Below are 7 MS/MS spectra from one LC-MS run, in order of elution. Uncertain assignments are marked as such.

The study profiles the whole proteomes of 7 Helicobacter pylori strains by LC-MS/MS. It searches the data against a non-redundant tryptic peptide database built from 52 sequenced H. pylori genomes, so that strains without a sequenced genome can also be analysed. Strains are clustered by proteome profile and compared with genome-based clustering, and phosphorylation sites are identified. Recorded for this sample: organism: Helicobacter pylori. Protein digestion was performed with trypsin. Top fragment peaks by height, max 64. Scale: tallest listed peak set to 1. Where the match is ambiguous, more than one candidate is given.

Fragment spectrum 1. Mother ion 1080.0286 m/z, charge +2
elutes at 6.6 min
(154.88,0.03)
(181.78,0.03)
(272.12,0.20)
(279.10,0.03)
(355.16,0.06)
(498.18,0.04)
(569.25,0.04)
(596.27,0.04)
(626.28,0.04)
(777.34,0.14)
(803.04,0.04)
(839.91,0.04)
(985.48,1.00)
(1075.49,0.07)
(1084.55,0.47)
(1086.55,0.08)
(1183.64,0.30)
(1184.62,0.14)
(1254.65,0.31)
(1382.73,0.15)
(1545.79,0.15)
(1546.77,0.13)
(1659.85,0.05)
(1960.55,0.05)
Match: N[+0.9840]GVVENYQAVVPSTWNAGPR - 0.85 / anything else - 0.15
Formula: C95H143N27O31
Explained intensity: 79%
Cleavages seen: 8 of 19
Neutral mass: 2158.043 Da
Ion assignments:
- 272.12: b3
- 596.27: b6-18
- 777.34: b7
- 985.48: y9
- 1075.49: b10
- 1084.55: y10
- 1183.64: y11
- 1254.65: y12
- 1382.73: y13
- 1545.79: y14
- 1659.85: y15

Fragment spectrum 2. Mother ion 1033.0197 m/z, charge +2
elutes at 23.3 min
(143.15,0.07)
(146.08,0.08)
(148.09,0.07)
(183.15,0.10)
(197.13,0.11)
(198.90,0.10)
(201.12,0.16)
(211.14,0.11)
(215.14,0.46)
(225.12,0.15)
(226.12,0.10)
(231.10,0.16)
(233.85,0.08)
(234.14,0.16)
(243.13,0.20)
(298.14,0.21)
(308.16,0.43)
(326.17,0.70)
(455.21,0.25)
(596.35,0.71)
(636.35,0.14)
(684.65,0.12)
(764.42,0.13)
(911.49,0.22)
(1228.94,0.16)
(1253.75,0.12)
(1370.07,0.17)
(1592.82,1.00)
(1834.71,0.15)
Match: EITEPLDENLFQTTSLSK - 0.90
Formula: C90H145N21O34
Explained intensity: 59%
Cleavages seen: 6 of 17
Neutral mass: 2064.025 Da
Ion assignments:
- 183.15: int. PL-28
- 201.12: int. SL
- 211.14: int. PL
- 215.14: a2
- 225.12: b2-18
- 231.10: int. TE
- 234.14: y2
- 243.13: b2
- 326.17: b3-18
- 455.21: b4-18
- 636.35: y6
- 764.42: y7
- 911.49: y8
- 1592.82: y14

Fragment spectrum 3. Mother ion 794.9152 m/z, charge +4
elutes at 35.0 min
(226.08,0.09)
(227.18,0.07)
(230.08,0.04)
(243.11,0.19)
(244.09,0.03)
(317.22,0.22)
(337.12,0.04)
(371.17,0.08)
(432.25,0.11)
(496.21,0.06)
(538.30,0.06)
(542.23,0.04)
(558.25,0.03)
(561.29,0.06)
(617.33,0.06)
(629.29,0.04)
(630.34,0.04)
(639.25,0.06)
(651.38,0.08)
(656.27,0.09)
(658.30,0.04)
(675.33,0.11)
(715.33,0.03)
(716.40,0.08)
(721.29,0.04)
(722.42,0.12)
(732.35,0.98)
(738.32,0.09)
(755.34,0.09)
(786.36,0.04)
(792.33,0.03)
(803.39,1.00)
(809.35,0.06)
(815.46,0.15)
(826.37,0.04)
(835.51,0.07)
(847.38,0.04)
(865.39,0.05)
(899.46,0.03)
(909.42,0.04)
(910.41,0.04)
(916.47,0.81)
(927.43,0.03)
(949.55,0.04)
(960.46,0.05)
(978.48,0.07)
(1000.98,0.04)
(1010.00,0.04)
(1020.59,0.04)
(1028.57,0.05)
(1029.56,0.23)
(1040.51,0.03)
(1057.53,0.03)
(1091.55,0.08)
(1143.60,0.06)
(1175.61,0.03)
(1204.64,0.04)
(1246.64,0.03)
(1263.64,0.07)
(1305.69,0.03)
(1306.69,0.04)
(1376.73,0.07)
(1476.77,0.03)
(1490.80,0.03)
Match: NQQGNNVATLINVHLNNGSGLVIAGNEDGIK at M+3 - 0.90
Formula: C133H221N43O47
Explained intensity: 67%
Cleavages seen: 14 of 30
Neutral mass: 3175.632 Da (M+3 peak)
Ion assignments:
- 226.08: b2-17
- 227.18: int. LI
- 243.11: b2
- 244.09: int. NE
- 317.22: y3
- 371.17: b3
- 432.25: y4
- 542.23: b5
- 561.29: y5
- 639.25: b6-17
- 656.27: b6
- 658.30: y6-17
- 675.33: y6
- 715.33: y7-17
- 732.35: y7
- 738.32: b7-17
- 755.34: b7
- 786.36: y8-17
- 803.39: y8
- 809.35: b8-17
- 909.42: b9-18
- 910.41: b9-17
- 916.47: y9
- 927.43: b9
- 1040.51: b10

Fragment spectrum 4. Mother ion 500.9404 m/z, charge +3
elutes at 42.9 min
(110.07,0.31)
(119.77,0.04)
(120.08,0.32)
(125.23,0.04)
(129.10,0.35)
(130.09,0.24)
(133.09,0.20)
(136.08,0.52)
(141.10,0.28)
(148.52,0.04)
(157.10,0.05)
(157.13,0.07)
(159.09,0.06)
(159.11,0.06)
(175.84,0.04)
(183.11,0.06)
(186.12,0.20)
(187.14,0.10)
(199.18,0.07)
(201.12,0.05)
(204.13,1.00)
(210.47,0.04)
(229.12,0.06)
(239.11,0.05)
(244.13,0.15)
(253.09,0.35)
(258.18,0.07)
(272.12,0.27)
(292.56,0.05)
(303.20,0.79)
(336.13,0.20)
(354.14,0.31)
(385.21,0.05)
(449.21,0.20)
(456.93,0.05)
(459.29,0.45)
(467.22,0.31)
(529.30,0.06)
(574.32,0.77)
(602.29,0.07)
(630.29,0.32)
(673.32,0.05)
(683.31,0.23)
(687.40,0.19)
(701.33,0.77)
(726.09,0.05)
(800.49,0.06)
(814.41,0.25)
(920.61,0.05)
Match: not identified
Neutral mass: 1499.799 Da

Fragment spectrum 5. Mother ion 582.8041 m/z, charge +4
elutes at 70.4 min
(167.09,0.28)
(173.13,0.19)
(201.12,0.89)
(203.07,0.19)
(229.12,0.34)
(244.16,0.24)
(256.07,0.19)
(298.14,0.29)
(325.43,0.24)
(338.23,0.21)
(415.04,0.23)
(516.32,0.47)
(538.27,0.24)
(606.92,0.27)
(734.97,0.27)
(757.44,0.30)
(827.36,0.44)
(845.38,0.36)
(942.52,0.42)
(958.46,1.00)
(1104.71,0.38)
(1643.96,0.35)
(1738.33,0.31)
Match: [+57.0215]-TEHLYSGLIDSLNANLHFVK - 0.20 / TEH[+57.0215]LYSGLIDSLNANLHFVK - 0.15 / anything else - 0.65
Same sequence; the site is what is uncertain.
Neutral mass: 2327.187 Da
Ion assignments under the best match:
- 538.27: b4
- 757.44: y6
- 845.38: b7
- 942.52: y8
- 958.46: b8

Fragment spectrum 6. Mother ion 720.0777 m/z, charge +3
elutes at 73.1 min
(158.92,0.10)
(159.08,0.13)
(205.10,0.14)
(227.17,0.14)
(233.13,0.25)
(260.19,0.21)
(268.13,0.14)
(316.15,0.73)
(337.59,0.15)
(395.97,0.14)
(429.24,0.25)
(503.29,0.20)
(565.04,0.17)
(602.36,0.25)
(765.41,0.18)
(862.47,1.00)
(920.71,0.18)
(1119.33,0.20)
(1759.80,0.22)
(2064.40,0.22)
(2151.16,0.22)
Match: SDLLVINKIDLAPYVGADLK at M+1 - 0.90
Formula: C99H165N23O30
Explained intensity: 57%
Cleavages seen: 7 of 19
Taxon: Helicobacter pylori
Neutral mass: 2157.211 Da (M+1 peak)
Ion assignments:
- 227.17: int. LL
- 260.19: y2
- 316.15: b3
- 429.24: b4
- 503.29: y5
- 602.36: y6
- 765.41: y7
- 862.47: y8

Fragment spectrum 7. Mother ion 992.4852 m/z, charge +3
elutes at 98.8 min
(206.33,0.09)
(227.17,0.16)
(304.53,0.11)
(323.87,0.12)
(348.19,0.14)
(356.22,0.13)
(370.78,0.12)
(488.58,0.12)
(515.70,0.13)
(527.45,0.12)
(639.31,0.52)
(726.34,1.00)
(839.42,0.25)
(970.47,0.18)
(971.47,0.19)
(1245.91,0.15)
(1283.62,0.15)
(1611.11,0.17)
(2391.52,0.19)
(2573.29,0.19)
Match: LLEELDNIANTTSFNGQQM[+15.9949]LSGSFSNK at M+1 - 0.45 / LLEELDNIANTTSFN[+0.9840]GQQM[+15.9949]LSGSFSNK - 0.10 / anything else - 0.45
Either deamidation, or the instrument picked a heavier isotope.
Neutral mass: 2974.434 Da (M+1 peak)
Ion assignments under the best match:
- 227.17: b2
- 348.19: y3
- 356.22: b3
- 639.31: y6
- 726.34: y7
- 839.42: y8